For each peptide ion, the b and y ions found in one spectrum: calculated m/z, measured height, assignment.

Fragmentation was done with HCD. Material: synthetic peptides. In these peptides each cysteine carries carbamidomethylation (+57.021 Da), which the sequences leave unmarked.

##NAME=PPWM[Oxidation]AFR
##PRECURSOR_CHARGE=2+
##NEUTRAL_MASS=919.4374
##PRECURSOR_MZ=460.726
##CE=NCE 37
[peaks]
175.119 : 100 = y1
195.113 : 18 = b2
322.187 : 18 = y2
393.224 : 82 = y3
412.200 : 64 = y6^2
528.228 : 5 = b4
540.260 : 91 = y4
599.265 : 5 = b5
726.339 : 95 = y5
823.392 : 50 = y6

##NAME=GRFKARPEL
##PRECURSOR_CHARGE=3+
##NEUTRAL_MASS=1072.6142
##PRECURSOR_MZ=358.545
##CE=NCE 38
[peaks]
132.102 : 23 = y1
214.130 : 100 = b2
261.145 : 1 = y2
280.669 : 7 = b5^2
358.197 : 16 = y3
358.719 : 23 = b6^2
361.198 : 19 = b3
407.246 : 9 = b7^2
471.767 : 9 = b8^2
489.293 : 15 = b4
514.298 : 9 = y4
560.330 : 8 = b5
585.336 : 32 = y5
713.430 : 1 = y6

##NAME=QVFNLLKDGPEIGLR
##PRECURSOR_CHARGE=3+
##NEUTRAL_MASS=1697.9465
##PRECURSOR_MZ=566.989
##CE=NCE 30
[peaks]
175.119 : 16 = y1
228.134 : 31 = b2
342.706 : 22 = y6^2
345.224 : 47 = y3
375.203 : 25 = b3
458.309 : 37 = y4
492.777 : 53 = y9^2
549.319 : 55 = y10^2
587.351 : 25 = y5
605.861 : 35 = y11^2
662.883 : 51 = y12^2
677.872 : 47 = b12^2
684.404 : 31 = y6
736.417 : 98 = y13^2
741.425 : 73 = y7
785.951 : 18 = y14^2
856.452 : 100 = y8
984.547 : 41 = y9
1097.631 : 8 = y10

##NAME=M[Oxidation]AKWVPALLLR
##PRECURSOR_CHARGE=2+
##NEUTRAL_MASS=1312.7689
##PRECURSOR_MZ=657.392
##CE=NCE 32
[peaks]
175.119 : 8 = y1
219.080 : 15 = b2
288.203 : 2 = y2
341.734 : 1 = y6^2
347.175 : 10 = b3
401.287 : 2 = y3
533.254 : 13 = b4
548.355 : 10 = y9^2
583.874 : 1 = y10^2
585.408 : 2 = y5
632.323 : 12 = b5
682.461 : 100 = y6
781.529 : 44 = y7
913.496 : 1 = b8
967.609 : 70 = y8
1095.704 : 11 = y9
1166.741 : 2 = y10

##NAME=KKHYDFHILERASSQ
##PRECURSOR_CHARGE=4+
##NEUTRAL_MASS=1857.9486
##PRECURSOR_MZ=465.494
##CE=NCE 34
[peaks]
129.102 : 66 = b2^2
147.076 : 25 = y1
197.632 : 1 = b3^2
234.108 : 5 = y2
257.197 : 19 = b2
319.496 : 3 = b7^3
336.677 : 1 = b5^2
392.178 : 2 = y4
394.256 : 7 = b3
410.211 : 3 = b6^2
478.741 : 100 = b7^2
489.933 : 6 = b11^3
513.612 : 2 = b12^3
520.778 : 5 = y9^2
535.283 : 20 = b8^2
542.623 : 16 = b13^3
548.279 : 8 = y5
571.634 : 23 = b14^3
591.825 : 3 = b9^2
651.826 : 6 = y11^2
656.346 : 6 = b10^2
672.346 : 17 = b5
677.321 : 20 = y6
734.396 : 1 = b11^2
790.405 : 22 = y7
819.415 : 6 = b6
903.489 : 3 = y8
956.474 : 5 = b7
1069.558 : 2 = b8

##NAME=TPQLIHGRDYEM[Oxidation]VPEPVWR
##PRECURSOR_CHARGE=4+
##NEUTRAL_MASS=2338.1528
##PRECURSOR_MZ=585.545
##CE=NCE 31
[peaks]
175.119 : 8 = y1
199.108 : 19 = b2
279.163 : 16 = y4^2
327.166 : 1 = b3
361.198 : 8 = y2
392.211 : 19 = y6^2
394.540 : 1 = b10^3
437.554 : 12 = b11^3
440.250 : 9 = b4
460.267 : 7 = y3
486.566 : 34 = b12^3
509.775 : 2 = b9^2
553.334 : 6 = b5
557.319 : 100 = y4
591.307 : 5 = b10^2
655.828 : 43 = b11^2
686.362 : 10 = y5
690.393 : 4 = b6
714.358 : 2 = y17^3
722.354 : 1 = b18^3
729.346 : 83 = b12^2
778.880 : 18 = b13^2
783.415 : 86 = y6

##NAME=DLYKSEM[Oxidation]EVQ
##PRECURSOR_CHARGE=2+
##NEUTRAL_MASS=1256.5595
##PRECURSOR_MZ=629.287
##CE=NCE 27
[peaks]
147.076 : 100 = y1
229.118 : 22 = b2
246.145 : 17 = y2
375.187 : 2 = y3
392.182 : 6 = b3
442.197 : 5 = b7^2
506.718 : 17 = b8^2
515.232 : 2 = y8^2
520.277 : 2 = b4
522.223 : 2 = y4
607.309 : 2 = b5
736.351 : 5 = b6
738.297 : 1 = y6
866.392 : 7 = y7
883.387 : 21 = b7
1012.429 : 42 = b8
1029.456 : 10 = y8
1111.498 : 27 = b9

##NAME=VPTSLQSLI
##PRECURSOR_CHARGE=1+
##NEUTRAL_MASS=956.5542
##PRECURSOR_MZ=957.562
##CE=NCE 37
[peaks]
132.102 : 10 = y1
197.128 : 95 = b2
245.186 : 16 = y2
298.176 : 51 = b3
385.208 : 100 = b4
498.292 : 46 = b5
626.351 : 24 = b6
713.383 : 12 = b7

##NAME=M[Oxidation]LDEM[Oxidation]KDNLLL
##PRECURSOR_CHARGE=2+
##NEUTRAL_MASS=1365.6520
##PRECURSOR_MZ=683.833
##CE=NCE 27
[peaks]
132.102 : 4 = y1
245.186 : 33 = y2
261.127 : 19 = b2
376.154 : 9 = b3
505.196 : 56 = b4
561.744 : 100 = b9^2
618.286 : 26 = b10^2
652.232 : 8 = b5
715.435 : 3 = y6
780.327 : 2 = b6
895.354 : 5 = b7
1009.396 : 27 = b8
1106.540 : 19 = y9
1122.481 : 60 = b9
1219.624 : 2 = y10
1235.565 : 4 = b10

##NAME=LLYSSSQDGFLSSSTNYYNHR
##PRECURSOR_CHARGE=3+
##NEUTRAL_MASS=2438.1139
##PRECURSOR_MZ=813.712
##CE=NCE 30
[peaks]
175.119 : 47 = y1
227.175 : 93 = b2
312.178 : 29 = y2
390.239 : 8 = b3
426.221 : 27 = y3
571.255 : 8 = y9^2
589.284 : 47 = y4
614.771 : 9 = y10^2
671.313 : 10 = y11^2
752.347 : 23 = y5
773.358 : 36 = y13^2
830.871 : 22 = y14^2
866.390 : 25 = y6
938.416 : 24 = y16^2
967.438 : 32 = y7
981.932 : 37 = y17^2
1025.448 : 54 = y18^2
1054.470 : 39 = y8
1106.980 : 58 = y19^2
1141.502 : 52 = y9
1228.534 : 100 = y10
1341.618 : 42 = y11
1545.708 : 21 = y13

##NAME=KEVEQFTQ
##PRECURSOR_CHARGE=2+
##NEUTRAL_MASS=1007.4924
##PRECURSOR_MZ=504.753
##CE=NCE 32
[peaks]
147.076 : 100 = y1
248.124 : 51 = y2
258.145 : 7 = b2
307.661 : 3 = b5^2
357.213 : 13 = b3
395.193 : 4 = y3
431.719 : 7 = b7^2
486.256 : 15 = b4
523.251 : 1 = y4
614.314 : 29 = b5
761.383 : 23 = b6
862.430 : 11 = b7

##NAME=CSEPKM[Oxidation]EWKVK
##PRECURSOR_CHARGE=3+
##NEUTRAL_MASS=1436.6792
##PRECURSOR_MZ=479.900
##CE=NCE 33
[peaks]
147.113 : 52 = y1
246.181 : 30 = y2
248.070 : 25 = b2
280.681 : 6 = y4^2
301.634 : 2 = b5^2
374.276 : 16 = y3
377.113 : 17 = b3
418.720 : 7 = y6^2
482.768 : 15 = y7^2
531.294 : 100 = y8^2
560.355 : 20 = y4
595.816 : 6 = y9^2
596.760 : 2 = b9^2
602.260 : 3 = b5
639.332 : 28 = y10^2
646.294 : 4 = b10^2
689.398 : 17 = y5
836.433 : 14 = y6
878.338 : 2 = b7
964.528 : 3 = y7
1061.581 : 4 = y8
1064.418 : 3 = b8

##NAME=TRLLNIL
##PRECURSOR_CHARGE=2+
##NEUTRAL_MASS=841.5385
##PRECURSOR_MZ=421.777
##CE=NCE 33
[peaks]
132.102 : 21 = y1
245.186 : 3 = y2
258.156 : 5 = b2
299.687 : 2 = b5^2
371.240 : 8 = b3
484.324 : 15 = b4
598.367 : 100 = b5
711.451 : 12 = b6